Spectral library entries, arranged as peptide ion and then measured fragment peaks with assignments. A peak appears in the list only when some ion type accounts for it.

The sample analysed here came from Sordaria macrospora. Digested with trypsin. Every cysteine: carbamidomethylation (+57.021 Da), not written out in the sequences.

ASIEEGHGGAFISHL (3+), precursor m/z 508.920
(120.081 | 26.3) (F immonium)
(131.081 | 69.6) (a2)
(159.076 | 55.6) (b2)
(173.128 | 86.2) (internal SI-CO)
(201.123 | 22.6) (internal SI)
(225.098 | 39.0) (internal SH)
(254.150 | 23.4) (b3-H2O)
(269.160 | 98.5) (y2)
(356.192 | 79.9) (y3)
(469.745 | 25.1) (y9^2+)
(553.774 | 18.8) (y11-H2O^2+)
(562.779 | 29.0) (y11^2+)
(683.843 | 25.6) (y13^2+)
(727.350 | 20.4) (y14^2+)
(744.406 | 24.1) (y7)
(801.425 | 93.5) (y8)
(995.503 | 44.9) (y10)
(1235.580 | 100.0) (y12-H2O)
(1253.589 | 79.0) (y12)
Estimated confidence: very strong, 99%